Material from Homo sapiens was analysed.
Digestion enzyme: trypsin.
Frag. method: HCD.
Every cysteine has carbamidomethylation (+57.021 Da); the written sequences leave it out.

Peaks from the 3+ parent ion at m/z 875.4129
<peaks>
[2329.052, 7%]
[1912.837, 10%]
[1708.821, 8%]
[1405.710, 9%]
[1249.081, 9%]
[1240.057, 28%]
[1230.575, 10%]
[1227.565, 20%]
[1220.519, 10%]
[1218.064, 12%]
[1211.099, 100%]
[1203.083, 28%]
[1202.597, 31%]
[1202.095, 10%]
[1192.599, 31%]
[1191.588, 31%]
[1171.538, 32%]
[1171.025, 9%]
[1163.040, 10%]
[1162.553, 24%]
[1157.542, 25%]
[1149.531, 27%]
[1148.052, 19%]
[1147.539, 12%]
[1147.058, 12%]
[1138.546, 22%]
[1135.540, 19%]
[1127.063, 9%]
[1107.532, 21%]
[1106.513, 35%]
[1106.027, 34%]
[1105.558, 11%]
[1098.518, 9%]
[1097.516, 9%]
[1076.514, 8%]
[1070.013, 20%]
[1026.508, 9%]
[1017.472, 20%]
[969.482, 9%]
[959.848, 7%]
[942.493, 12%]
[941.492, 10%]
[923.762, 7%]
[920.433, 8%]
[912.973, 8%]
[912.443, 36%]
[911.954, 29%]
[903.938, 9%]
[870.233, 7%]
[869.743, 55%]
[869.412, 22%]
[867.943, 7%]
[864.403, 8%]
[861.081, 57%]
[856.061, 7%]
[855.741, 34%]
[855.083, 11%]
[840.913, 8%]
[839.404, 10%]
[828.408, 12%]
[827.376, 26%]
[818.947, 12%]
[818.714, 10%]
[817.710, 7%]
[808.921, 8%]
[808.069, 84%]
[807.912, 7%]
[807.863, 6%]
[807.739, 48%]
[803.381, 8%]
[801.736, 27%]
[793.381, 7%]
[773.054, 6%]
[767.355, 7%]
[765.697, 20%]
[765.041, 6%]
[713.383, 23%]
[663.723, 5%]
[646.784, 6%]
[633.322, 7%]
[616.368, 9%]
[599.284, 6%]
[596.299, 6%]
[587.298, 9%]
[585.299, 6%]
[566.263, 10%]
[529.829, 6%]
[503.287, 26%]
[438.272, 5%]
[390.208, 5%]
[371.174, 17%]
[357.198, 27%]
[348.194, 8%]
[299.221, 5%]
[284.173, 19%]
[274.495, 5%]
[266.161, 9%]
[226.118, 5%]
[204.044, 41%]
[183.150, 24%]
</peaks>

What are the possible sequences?
(+43.01)-CPICLDRFDNVSYLDRCLHK (very high)

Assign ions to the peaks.
y2+ (284.173) | y5+ (713.383) | y5++ (357.198) | y6+ (828.408) | y7+ (941.492) | y9+ (1191.588) | y9++ (596.299) | y14++ (911.954) | y15++ (969.482) | y17++ (1106.027) | y18++ (1162.553) | y19++ (1211.099) | b1+ (204.044) | b9+ (1220.519) | b18++ (1171.025) | y2-H2O+ (266.161) | y9-H2O++ (587.298) | y17-NH3++ (1097.516) | y19-H2O++ (1202.095) | y19-NH3++ (1202.597) | b19-H2O++ (1230.575) | p-H2O+++ (869.412) | p-NH3+++ (869.743) | int(PIC) (371.174) | int(PICLD) (599.284) | y9+ isotope (1192.599)

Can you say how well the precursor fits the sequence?
Since the calculated m/z is 875.4104, the error works out to +2.9 ppm.

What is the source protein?
E3 ubiquitin-protein ligase Topors (TOPORS, Q9NS56), residues 103 to 122.

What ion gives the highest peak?
The peak at m/z 1211.099 comes from y19++, that is, the last 19 residues (PICLDRFDNVSYLDRCLHK), charge 2+.